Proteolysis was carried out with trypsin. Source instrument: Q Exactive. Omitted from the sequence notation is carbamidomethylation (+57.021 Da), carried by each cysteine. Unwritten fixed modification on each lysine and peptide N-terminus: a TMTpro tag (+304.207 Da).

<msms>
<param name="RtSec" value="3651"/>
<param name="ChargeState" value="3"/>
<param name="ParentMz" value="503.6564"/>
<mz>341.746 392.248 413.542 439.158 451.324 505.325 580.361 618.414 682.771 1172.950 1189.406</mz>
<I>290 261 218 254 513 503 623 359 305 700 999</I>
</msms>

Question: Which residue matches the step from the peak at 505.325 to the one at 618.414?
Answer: It works out to 113.089, which fits leucine or isoleucine (L/I) (residue mass 113.084).

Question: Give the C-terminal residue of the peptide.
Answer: Lysine, i.e. K.

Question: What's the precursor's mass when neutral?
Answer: By the relation M = (m/z − 1.00728) × 3, M is 1507.947 Da.

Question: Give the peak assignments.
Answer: 580.361 y2; 451.324 y1; 505.325 b2; 618.414 b3; 392.248 b1

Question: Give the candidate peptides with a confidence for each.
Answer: SLIPTLEK
Certainty: 0.90
Alternatives: SLLPTLEK, probability 0.05